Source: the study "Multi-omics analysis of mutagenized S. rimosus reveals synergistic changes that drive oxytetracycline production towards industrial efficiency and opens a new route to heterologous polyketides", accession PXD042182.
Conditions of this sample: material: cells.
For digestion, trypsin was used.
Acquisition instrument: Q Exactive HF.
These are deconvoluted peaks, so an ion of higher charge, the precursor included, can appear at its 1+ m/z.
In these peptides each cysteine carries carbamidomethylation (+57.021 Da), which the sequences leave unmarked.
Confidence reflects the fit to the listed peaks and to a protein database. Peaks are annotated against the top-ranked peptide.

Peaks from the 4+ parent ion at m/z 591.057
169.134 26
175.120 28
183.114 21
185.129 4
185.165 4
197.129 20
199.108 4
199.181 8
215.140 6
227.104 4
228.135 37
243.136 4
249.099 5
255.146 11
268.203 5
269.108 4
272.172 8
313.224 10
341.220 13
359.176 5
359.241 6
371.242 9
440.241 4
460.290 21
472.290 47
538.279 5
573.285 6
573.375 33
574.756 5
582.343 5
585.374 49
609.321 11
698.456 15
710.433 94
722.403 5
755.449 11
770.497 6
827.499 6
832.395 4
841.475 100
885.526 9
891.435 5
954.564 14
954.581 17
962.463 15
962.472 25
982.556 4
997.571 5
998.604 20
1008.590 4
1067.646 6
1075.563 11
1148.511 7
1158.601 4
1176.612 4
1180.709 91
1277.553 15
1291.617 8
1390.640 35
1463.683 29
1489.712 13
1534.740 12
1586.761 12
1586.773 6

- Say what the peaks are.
  585.374 y5, 472.290 y4, 228.135 y4-17(2+), 1463.683 b14, 175.120 y1, 962.472 b9, 698.456 y6, 341.220 y6-17(2+), 1534.740 b15, 255.146 y2-17, 1075.563 b10, 371.242 y3, 272.172 y2, 1291.617 b12, 827.499 y7, 538.279 b10(2+), 891.435 b8, 1176.612 b11, 1158.601 b11-18, 832.395 b16(2+)

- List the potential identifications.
  TAHTEHTIAITDDGAEILTVPR
Confidence: confident, 99%

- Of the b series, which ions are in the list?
  b8, b9, b10, b11, b12, b14, b15 and b16.

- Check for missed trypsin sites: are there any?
  Missed sites: 0.

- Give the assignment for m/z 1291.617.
  The peak at m/z 1291.617 is the ion b12, which here means the first 12 residues (TAHTEHTIAITD), charge 1+.